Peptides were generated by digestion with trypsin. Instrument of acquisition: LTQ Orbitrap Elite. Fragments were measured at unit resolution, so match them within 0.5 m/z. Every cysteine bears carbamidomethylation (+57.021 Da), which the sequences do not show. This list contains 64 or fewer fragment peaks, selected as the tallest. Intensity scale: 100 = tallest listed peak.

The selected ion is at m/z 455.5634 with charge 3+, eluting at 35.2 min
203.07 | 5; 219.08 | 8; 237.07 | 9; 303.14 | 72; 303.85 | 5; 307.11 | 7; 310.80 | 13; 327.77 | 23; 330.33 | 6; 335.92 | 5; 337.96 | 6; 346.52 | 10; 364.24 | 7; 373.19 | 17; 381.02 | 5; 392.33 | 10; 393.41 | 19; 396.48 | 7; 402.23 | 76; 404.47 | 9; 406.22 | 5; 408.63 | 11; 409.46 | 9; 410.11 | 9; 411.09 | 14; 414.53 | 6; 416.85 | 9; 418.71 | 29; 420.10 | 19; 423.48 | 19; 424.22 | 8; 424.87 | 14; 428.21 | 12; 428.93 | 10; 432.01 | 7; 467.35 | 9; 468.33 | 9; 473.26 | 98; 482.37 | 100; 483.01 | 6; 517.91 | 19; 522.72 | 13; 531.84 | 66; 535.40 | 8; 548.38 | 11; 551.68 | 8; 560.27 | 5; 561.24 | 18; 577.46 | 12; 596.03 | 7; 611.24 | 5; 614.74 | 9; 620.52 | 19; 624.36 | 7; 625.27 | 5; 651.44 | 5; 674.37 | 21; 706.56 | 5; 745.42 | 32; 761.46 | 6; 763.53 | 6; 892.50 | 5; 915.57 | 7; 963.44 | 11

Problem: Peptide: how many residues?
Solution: A total of 13 residues.

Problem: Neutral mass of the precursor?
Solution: 1363.668 Da, from (m/z − 1.00728) × 3.

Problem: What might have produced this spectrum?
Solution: MRGEAEAFAVGAR
Certainty: 99%

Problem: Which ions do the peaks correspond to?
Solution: [(482.37, "b9++"), (473.26, "y5"), (402.23, "y4"), (303.14, "y3"), (531.84, "b10++"), (745.42, "b7"), (674.37, "b6 or y7-NH3"), (373.19, "b7++"), (411.09, "y8++"), (522.72, "b10-H2O++"), (310.80, "y6++"), (963.44, "b9"), (346.52, "y7++"), (596.03, "b12++"), (364.24, "b7-H2O++"), (560.27, "b11++"), (892.50, "b8")]

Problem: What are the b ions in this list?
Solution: b7, b8, b9, b10, b11 and b12.

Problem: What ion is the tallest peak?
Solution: m/z 482.37 is due to b9++, that is, the first 9 residues (MRGEAEAFA), charge 2+.